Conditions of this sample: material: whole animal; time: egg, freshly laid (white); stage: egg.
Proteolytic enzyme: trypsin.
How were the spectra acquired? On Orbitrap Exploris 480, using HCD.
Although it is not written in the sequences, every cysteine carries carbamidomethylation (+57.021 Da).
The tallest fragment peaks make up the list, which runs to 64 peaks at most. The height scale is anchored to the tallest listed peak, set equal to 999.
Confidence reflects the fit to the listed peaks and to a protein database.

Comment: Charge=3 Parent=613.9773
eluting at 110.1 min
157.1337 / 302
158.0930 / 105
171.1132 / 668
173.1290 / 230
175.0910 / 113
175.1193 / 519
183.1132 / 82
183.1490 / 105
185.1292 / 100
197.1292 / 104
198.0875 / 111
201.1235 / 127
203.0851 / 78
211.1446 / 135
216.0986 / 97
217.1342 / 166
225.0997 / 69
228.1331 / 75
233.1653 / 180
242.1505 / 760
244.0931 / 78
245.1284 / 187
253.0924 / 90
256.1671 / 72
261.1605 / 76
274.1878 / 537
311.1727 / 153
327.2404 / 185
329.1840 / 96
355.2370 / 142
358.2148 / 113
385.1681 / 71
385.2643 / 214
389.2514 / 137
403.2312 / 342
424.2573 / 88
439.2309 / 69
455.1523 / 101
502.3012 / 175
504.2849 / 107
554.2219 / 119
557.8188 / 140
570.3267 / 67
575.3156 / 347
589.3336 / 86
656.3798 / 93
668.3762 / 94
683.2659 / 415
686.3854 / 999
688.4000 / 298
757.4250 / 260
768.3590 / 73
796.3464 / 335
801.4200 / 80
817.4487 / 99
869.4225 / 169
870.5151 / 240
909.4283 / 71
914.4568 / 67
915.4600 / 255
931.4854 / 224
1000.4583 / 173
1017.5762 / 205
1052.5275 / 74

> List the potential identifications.
1. HDSDVELLNELADTLR (high)

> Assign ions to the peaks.
158.09 (y1-NH3), 175.12 (y1), 225.10 (a2), 253.09 (b2), 389.25 (y3), 455.15 (b4), 554.22 (b5), 570.33 (y10-H2O++), 575.32 (y5), 683.27 (b6), 688.40 (y6), 768.36 (a7), 796.35 (b7), 817.45 (y7), 909.43 (b8), 914.46 (y8-NH3), 931.49 (y8)

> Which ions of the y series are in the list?
y1, y3, y5, y6, y7 and y8.

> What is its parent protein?
TOM1-like protein 2 (A0A8R2HSH0), residues 243 to 258; the same sequence is also encoded elsewhere (other genes: 1).

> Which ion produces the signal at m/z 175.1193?
m/z 175.1193, ion y1, the last residue (R), charge 1+.

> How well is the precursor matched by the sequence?
The computed m/z is 613.9743; the error is therefore +4.9 ppm.